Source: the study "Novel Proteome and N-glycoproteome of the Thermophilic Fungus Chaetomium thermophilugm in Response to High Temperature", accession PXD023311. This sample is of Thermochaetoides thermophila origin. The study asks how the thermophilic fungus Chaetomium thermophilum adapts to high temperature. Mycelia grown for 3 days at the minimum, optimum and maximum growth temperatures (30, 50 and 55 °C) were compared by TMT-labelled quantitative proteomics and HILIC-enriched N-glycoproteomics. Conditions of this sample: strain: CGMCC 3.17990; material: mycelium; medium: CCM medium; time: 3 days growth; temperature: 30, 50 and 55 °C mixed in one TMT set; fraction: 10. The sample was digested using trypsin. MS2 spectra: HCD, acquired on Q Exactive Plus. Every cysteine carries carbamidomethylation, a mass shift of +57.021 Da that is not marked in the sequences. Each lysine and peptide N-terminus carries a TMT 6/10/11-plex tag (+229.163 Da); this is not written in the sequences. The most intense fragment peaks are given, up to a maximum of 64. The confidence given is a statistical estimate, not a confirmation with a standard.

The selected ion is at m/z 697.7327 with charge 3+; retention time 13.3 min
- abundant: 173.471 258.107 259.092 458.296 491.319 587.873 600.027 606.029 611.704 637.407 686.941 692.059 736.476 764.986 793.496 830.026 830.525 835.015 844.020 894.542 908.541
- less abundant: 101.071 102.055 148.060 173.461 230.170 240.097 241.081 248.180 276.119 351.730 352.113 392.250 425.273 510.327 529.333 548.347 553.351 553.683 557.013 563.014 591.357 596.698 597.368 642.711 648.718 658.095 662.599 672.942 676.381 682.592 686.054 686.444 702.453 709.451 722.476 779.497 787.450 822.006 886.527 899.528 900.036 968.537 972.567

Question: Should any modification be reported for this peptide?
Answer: No, nothing to report.

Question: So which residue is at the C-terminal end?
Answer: E (glutamate).

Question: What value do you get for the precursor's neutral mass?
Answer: Using (m/z − 1.00728) × 3, the mass is 2090.176 Da.

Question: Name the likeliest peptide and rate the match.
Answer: KDKDVVVGGTEQE
Confidence in the match: 0.99

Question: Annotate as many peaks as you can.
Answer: Imm-Q 101.071 | Imm-E 102.055 | y1 148.060 | whole tag 230.170 | y2-H2O 258.107 | y2-NH3 259.092 | y2 276.119 | b2 2+ 351.730 | b4 2+ 587.873 | b5 2+ 637.407 | b6 2+ 686.941 | precursor-NH3 3+ 692.059 | b2 702.453 | b7 2+ 736.476 | b8 2+ 764.986 | b9 2+ 793.496 | b10-H2O 2+ 835.015 | b10 2+ 844.020 | b11-H2O 2+ 899.528 | b11-NH3 2+ 900.036 | b11 2+ 908.541 | b12 2+ 972.567

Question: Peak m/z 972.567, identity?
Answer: Peak m/z 972.567 -> b12 2+: the first 12 residues (KDKDVVVGGTEQ), charge 2+.